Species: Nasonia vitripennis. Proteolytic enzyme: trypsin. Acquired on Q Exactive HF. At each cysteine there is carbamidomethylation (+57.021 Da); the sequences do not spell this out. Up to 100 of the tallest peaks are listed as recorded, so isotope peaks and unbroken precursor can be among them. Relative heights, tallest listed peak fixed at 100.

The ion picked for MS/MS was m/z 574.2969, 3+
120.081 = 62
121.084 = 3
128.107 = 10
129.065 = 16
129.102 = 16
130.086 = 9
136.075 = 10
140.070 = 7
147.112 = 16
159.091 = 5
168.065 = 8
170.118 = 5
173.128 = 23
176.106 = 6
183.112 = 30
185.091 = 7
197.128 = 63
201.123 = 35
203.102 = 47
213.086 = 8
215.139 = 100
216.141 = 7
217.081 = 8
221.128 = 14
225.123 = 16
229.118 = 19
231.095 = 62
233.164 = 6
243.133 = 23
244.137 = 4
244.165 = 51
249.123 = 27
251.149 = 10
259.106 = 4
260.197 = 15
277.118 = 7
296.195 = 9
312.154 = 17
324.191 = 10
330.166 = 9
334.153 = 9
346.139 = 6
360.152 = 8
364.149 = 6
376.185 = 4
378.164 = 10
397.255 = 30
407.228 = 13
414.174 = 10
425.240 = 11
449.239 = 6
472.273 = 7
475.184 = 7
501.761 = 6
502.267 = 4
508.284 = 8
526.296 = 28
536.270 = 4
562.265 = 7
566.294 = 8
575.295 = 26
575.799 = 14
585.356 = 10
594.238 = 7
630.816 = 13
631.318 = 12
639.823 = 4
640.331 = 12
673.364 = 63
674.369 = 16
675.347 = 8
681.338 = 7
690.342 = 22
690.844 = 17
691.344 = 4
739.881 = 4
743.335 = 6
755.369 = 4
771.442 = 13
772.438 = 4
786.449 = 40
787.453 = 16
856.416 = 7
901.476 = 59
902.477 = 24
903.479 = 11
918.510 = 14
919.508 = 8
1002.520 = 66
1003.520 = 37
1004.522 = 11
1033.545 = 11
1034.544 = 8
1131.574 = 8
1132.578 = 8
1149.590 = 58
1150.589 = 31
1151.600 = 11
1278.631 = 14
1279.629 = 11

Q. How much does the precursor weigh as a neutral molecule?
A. First m/z − 1.00728, then × 3: 1719.869 Da.

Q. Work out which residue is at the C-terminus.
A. K (lysine).

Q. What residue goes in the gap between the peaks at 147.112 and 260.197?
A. With a residue mass of 113.084, leucine or isoleucine (L/I) matches the gap of 113.085.

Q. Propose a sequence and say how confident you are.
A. EIVTEFTDLFEHLK
ID confidence: confident

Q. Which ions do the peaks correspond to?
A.
ion	m/z
imm F	120.081
imm F M+1	121.084
y1-H2O	129.102
y1-NH3	130.086
y1	147.112
internal VT-CO	173.128
internal VT-H2O	183.112
internal VT	201.123
internal TE-CO	203.102
internal TE-H2O	213.086
a2	215.139
a2 M+1	216.141
internal TD	217.081
internal FT-CO	221.128
b2-H2O	225.123
internal DL	229.118
internal TE	231.095
b2	243.133
b2 M+1	244.137
internal FT	249.123
internal HL	251.149
internal EF-H2O	259.106
y2	260.197
internal EF	277.118
internal VTE-H2O	312.154
b3-H2O	324.191
internal VTE	330.166
internal FTD-H2O	346.139
internal TEF-H2O	360.152
internal FTD	364.149
internal DLF	376.185
internal TEF	378.164
y3	397.255
internal FEH	414.174
b4-H2O	425.240
y8++	501.761
y8++ M+1	502.267
y4-H2O	508.284
y4	526.296
y9-H2O++	566.294
y10-H2O++	630.816
y10-H2O++ M+1	631.318
y10++	639.823
y5	673.364
y5 M+1	674.369
y11-H2O++	681.338
y11++	690.342
y11++ M+1	690.844
y11++ M+2	691.344
y12++	739.881
y6	786.449
y6 M+1	787.453
y7	901.476
y7 M+1	902.477
y7 M+2	903.479
y8	1002.520
y8 M+1	1003.520
y8 M+2	1004.522
y9-H2O	1131.574
y9-H2O M+1	1132.578
y9	1149.590
y9 M+1	1150.589
y9 M+2	1151.600
y10	1278.631
y10 M+1	1279.629

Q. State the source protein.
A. Apolipophorins (100120378, A0A7M7G5E8), residues 2474 to 2487.

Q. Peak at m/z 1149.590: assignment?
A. The annotation at m/z 1149.590 is y9, which stands for the last 9 residues (FTDLFEHLK), charge 1+.

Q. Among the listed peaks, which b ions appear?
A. b2.

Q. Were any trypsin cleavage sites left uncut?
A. The peptide contains none.